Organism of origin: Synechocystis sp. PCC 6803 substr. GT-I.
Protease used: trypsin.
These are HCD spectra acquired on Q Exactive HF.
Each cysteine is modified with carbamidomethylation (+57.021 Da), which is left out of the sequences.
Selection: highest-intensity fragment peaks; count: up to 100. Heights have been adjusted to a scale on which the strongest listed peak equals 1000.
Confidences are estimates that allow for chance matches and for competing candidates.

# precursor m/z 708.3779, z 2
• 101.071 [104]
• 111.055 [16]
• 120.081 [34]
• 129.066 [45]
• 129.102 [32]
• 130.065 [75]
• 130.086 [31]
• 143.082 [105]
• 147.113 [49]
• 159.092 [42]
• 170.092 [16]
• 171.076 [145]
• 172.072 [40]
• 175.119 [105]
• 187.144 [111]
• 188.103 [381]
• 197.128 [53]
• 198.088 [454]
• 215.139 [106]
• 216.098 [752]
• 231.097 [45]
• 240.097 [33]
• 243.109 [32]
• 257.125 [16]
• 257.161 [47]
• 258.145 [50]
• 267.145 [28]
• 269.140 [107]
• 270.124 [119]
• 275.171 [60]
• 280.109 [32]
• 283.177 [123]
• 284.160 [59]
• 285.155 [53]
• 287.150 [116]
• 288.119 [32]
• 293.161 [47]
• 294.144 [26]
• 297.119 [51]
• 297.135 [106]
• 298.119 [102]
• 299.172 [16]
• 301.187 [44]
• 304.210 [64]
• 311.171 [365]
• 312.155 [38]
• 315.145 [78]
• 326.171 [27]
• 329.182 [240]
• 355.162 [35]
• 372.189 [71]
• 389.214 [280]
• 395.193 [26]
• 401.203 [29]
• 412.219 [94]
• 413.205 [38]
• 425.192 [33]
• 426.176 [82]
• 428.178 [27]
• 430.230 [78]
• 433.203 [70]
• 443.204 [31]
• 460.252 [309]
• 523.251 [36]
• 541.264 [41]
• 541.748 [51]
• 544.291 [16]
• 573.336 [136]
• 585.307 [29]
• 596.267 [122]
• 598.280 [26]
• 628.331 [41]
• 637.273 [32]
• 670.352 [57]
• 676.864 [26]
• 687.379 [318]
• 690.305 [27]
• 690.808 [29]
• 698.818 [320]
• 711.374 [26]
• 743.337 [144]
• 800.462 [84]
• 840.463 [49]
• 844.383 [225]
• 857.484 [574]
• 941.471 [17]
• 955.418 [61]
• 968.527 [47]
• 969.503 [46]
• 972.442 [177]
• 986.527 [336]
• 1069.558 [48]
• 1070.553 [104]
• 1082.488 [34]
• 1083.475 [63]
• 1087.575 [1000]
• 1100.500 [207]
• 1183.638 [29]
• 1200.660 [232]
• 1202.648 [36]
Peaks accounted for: 147.113 y1 +K; 275.171 y2 +Q; 389.214 y3 +N; 460.252 y4 +A; 573.336 y5 +L; 687.379 y6 +N; 800.462 y7 +I; 857.484 y8 +G; 986.527 y9 +E; 1087.575 y10 +T; 544.291 y10²⁺; 1200.660 y11 +I; 216.098 b2 +NT; 329.182 b3 +I; 430.230 b4 +T; 129.102 y1-H2O; 130.086 y1-NH3; 257.161 y2-H2O; 258.145 y2-NH3; 372.189 y3-NH3; 670.352 y6-NH3; 840.463 y8-NH3; 969.503 y9-NH3; 1069.558 y10-H2O; 1070.553 y10-NH3; 1183.638 y11-NH3; 198.088 b2-H2O; 311.171 b3-H2O; 312.155 b3-NH3; 412.219 b4-H2O; 413.205 b4-NH3; 541.264 b5-H2O; 598.280 b6-H2O; 711.374 b7-H2O; 188.103 a2; 301.187 a3; 187.144 internal TI-CO; 197.128 internal TI-H2O; 215.139 internal TI; 231.097 internal TE; 243.109 internal NQ; 285.155 internal GIN; 288.119 internal TEG; 299.172 internal NLA; 401.203 internal ITEG; 101.071 imm(Q)
Matches:
* NTITEGINLANQK (high, 99%)
Modified residues: none; Calculated monoisotopic mass: 1414.7416 Da; Matched intensity: 65%; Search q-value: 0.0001; Species: Synechocystis sp.; Neutral mass: 1414.741 Da; Order taken from the database: N1-T2